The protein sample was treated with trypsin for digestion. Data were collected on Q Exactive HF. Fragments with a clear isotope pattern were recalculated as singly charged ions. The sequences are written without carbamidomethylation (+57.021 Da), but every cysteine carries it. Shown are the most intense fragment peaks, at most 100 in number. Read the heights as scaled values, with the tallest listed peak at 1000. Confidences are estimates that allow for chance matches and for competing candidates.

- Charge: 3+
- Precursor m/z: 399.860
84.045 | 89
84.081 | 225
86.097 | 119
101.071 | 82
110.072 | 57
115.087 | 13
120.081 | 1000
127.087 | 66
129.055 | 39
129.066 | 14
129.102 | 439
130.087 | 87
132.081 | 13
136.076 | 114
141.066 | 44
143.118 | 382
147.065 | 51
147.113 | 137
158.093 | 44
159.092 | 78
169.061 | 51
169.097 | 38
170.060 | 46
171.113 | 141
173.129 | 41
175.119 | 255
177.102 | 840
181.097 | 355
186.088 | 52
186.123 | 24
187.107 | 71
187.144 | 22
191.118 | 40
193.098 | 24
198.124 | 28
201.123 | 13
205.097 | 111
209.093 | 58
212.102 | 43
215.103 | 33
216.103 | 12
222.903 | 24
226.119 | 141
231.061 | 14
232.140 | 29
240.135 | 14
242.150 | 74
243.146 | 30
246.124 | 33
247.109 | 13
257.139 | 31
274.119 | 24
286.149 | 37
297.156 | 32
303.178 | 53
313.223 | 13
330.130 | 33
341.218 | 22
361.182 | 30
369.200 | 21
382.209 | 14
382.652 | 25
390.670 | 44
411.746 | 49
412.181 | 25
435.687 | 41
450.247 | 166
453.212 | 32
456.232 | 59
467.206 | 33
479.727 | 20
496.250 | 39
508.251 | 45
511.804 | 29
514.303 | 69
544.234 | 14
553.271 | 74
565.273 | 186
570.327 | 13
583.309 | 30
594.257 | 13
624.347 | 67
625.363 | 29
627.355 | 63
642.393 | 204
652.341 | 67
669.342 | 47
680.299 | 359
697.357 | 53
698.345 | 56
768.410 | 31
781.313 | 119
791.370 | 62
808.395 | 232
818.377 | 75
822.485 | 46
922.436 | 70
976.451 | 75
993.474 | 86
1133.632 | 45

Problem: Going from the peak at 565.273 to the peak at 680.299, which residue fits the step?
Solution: Gap of 115.026 observed, consistent with residue mass 115.027 for aspartate (D).

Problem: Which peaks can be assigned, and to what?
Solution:
- 175.12: y1 +R
- 303.18: y2 +Q
- 450.25: y3 +F
- 565.27: y4 +D
- 680.30: y5 +D
- 808.40: y6 +K
- 922.44: y7 +N
- 993.47: y8 +A
- 205.10: b2 +GF
- 158.09: y1-NH3
- 286.15: y2-NH3
- 791.37: y6-NH3
- 453.21: y7-NH3(2+)
- 976.45: y8-NH3
- 177.10: a2
- 186.09: int AN
- 231.06: int DD
- 243.15: int NK
- 84.05: Imm-Q-NH3
- 84.08: Imm-K-NH3
- 101.07: Imm-Q
- 120.08: Imm-F

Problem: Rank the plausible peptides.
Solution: GFANKDDFQR
ID confidence: almost certain, 99%
Competing matches: -

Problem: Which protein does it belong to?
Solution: Alpha-1,4 glucan phosphorylase (VDGE_08981, A0A444S5B1), residues 118 to 127 (shared; other genes: 1).

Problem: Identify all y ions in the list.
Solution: y1, y2, y3, y4, y5, y6, y7 and y8.

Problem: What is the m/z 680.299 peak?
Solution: m/z 680.299 is due to y5, that is, the last 5 residues (DDFQR), charge 1+.

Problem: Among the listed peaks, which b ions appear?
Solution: b2.